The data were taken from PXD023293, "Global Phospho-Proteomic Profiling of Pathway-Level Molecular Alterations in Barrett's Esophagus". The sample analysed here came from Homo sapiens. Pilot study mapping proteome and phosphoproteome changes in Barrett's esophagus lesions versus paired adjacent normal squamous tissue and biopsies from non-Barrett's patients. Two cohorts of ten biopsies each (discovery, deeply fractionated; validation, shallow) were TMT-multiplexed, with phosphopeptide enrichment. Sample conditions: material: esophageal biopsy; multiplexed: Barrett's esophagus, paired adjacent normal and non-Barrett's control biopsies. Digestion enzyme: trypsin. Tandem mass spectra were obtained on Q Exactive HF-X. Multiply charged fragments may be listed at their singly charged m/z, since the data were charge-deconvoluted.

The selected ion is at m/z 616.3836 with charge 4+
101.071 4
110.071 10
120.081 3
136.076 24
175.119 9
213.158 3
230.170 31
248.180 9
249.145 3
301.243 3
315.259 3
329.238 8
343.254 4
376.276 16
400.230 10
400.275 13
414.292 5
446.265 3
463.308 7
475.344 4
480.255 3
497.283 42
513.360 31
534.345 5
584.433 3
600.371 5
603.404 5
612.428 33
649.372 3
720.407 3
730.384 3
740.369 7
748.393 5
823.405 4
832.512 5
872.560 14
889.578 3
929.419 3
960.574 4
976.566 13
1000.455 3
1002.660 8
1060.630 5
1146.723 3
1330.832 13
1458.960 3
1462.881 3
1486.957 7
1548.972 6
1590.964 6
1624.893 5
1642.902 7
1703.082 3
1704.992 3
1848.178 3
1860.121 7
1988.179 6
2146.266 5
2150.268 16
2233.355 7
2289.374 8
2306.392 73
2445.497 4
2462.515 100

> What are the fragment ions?
y1+ +K(tmt) = 376.276, y2+ +V = 475.344, y3+ +Q = 603.404, y6+ +PFE = 976.566, y10+ = 1590.964, y13++ +GK(tmt)D = 1060.630, b1+ +(tmt)-L = 343.254, b2+ +G = 400.275, b4+ +K(tmt)D = 872.560, b8+ = 1486.957, b11+ +PFE = 1860.121, b12+ +Q = 1988.179, a1+ = 315.259, a8+ = 1458.960, parent+ = 2462.515, imm Q = 101.071, imm F = 120.081, tag ion = 230.170

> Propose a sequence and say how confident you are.
(tmt)-LGK(tmt)DSGLK(tmt)PFEQVK(tmt), 99%

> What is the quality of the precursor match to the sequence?
m/z calculated: 616.3843. Resulting error: -1.1 ppm.